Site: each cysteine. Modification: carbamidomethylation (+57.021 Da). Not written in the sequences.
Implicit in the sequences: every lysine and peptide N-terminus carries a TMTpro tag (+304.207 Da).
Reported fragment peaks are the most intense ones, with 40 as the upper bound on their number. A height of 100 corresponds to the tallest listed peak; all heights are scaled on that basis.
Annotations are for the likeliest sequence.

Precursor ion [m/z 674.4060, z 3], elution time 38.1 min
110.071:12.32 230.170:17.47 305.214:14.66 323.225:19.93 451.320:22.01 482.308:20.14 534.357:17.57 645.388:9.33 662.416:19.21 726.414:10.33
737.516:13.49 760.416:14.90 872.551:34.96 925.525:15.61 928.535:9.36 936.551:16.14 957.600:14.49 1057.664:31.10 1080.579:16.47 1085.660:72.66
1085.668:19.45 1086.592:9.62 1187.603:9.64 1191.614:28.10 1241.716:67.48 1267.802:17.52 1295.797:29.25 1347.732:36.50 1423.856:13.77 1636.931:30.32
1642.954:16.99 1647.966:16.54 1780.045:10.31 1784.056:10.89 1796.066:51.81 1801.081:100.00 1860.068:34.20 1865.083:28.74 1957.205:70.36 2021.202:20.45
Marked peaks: whole tag = 305.214; y1 = 451.320; y2-CH4SO = 534.357; y3-CH4SO = 662.416; y3 = 726.414; b1 = 737.516; y5-CH4SO = 872.551; y5 = 936.551; b3 = 957.600; a4 = 1057.664; b4 = 1085.660; a6 = 1267.802; b6 = 1295.797; b7 = 1423.856; prec = 2021.202
Leading candidate: KYGQPIQM[+15.9949]K (very strong)
Chemical formula: C73[13C]21H156N16[15N]6O23S; Error: +0.0 ppm; Backbone bonds with an ion: 6 of 8; Source protein: Heat shock 70 kDa protein 4L (Hspa4l, F7F2F3); Residues: 862-870; Neutral mass: 2020.196 Da

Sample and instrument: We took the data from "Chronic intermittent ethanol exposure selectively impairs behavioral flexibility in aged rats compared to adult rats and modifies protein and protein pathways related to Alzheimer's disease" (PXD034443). This one is from Rattus norvegicus. Experimental condition: material: hippocampus; time: young adult (8 weeks old at start); tmt mix: ethanol gavage and water gavage rats; fraction: 18. Proteolytic enzyme: trypsin. Mass spectrometer: Q Exactive HF.